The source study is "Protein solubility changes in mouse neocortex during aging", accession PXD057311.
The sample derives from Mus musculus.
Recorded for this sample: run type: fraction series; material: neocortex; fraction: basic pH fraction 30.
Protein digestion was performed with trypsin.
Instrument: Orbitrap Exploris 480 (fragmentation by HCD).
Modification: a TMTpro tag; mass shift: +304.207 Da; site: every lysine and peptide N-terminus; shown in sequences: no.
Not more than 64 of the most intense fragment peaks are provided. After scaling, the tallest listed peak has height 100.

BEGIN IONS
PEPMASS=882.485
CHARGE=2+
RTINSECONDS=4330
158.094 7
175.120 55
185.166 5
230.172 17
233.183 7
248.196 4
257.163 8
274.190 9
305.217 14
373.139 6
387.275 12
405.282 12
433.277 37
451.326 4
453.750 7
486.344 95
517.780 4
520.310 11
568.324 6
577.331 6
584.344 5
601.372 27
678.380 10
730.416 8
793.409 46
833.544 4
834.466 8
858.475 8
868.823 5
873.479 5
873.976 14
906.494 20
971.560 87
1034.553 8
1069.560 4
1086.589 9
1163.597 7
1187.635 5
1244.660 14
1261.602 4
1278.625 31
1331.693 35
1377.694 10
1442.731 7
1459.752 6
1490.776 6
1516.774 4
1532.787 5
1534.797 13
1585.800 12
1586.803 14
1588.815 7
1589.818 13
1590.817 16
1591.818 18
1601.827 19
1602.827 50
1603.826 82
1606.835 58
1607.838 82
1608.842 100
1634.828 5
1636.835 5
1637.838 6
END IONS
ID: QSGTDLQEDVIVR
Confidence: secure
Elemental formula: C68[13C]7H127N19[15N]2O27
Monoisotopic mass: 1762.9386 Da
Intensity explained: 52%
Bond coverage: 12 of 12
Species: Mus musculus
Fragment assignments: 486.344 [y4], 971.560 [y8], 175.120 [y1], 793.409 [b5], 433.277 [b1], 1331.693 [y12], 1278.625 [b9], 601.372 [y5], 906.494 [b6], 873.976 [precursor-NH3++], 305.217 [cleaved tag], 1244.660 [y11], 387.275 [y3], 405.282 [a1], 520.310 [b2], 678.380 [b4], 1377.694 [b10], 1086.589 [y9], 274.190 [y2], 1034.553 [b7], 257.163 [y2-NH3], 730.416 [y6], 858.475 [y7], 1163.597 [b8], 158.094 [y1-NH3], 373.139 [internal-QED], 577.331 [b3], 1490.776 [b11], 873.479 [precursor-H2O++], 1187.635 [y10], 584.344 [y5-NH3], 1069.560 [y9-NH3], 1261.602 [b9-NH3]